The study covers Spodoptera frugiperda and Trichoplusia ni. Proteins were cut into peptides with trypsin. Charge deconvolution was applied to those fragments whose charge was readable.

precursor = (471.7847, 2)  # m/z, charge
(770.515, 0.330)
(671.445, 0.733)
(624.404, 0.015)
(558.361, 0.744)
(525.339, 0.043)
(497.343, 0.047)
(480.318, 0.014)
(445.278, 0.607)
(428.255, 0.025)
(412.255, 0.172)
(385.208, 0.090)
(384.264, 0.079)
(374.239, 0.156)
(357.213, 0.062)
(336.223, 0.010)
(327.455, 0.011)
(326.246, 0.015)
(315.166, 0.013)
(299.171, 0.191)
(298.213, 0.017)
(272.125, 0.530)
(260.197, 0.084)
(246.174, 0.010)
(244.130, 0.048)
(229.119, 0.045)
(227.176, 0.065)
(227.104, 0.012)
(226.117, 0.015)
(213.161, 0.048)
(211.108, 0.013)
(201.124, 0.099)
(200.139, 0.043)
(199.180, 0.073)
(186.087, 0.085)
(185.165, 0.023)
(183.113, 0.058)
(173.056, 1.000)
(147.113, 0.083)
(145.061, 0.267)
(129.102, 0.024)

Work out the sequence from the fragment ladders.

A neutral mass of 941.555 Da follows from the precursor at m/z 471.7847 with charge 2+.

y series from the C-terminal end, starting value H2O + H+ (19.018):
y1 147.113: +128.095 = K
y2 260.197: +113.084 = L/I
y3 374.239: +114.042 = N
y4 445.278: +71.039 = A
y5 558.361: +113.083 = L/I
y6 671.445: +113.084 = L/I
y7 770.515: +99.070 = V
From the last y ion to the whole peptide (MH+): 172.05 = tentatively D + G, order unknown

b series, N-terminal residue first, counted from a proton (1.007):
b? 173.056: +172.049 = tentatively D + G, order unknown
b? 272.125: +99.069 = V
b? 385.208: +113.083 = L/I

Sequence with mass gaps: [172.049 Da]VLLANLK. L = Leu or Ile.

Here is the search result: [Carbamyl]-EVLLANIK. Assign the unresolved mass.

[Carbamyl]-E accounts for the 172.049 gap (calc. 172.048).
Whole peptide: calculated 941.555 Da, measured 941.555.

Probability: 90%
Peak annotations: 129.102 y1-18 | 145.061 a1 | 147.113 y1 | 173.056 b1 | 185.165 internal-VL-28 | 186.087 internal-AN | 199.180 internal-LL-28 | 213.161 internal-VL | 227.176 internal-LL | 244.130 a2 | 260.197 y2 | 272.125 b2 | 298.213 internal-LLA | 299.171 internal-LAN | 326.246 internal-VLL | 336.223 y6^2+ | 357.213 a3 | 374.239 y3 | 385.208 b3 | 412.255 internal-LLAN | 428.255 y4-17 | 445.278 y4 | 558.361 y5 | 671.445 y6 | 770.515 y7